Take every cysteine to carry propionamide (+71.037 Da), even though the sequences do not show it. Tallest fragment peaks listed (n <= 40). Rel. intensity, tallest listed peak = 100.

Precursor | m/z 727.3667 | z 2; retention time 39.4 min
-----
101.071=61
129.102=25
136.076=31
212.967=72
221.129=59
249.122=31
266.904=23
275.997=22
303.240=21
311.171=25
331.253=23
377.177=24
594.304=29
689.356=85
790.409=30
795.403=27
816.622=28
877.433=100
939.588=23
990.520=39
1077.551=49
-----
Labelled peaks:
* 101.071 = imm Q
* 221.129 = a2+
* 249.122 = b2+
* 377.177 = b3+
* 594.304 = y11-H2O++
* 689.356 = y6+
* 790.409 = y7+
* 877.433 = y8+
* 990.520 = y9+
* 1077.551 = y10+
Sequence: TFQSLSTPQTTSR
How sure: high
Chemical formula: C61H100N18O23; Calculated mass: 1452.7209 Da; Precursor mass error: -1.4 ppm; Share of listed intensity explained: 61%; Backbone bonds with an ion: 6 of 12; Protein: Cilia- and flagella-associated protein 300 (CFAP300, Q2HJH8); Residues the ladder does not order: T1-F2, P8-R13

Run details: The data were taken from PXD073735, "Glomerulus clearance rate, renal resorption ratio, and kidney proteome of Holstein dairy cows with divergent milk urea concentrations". Biological source: Bos taurus. Conditions of this sample: strain: German Holstein; material: kidney cortex and medulla; medium: total mixed ration, 15% crude protein. The proteins had been digested by trypsin. Instrument of acquisition: Q Exactive HF.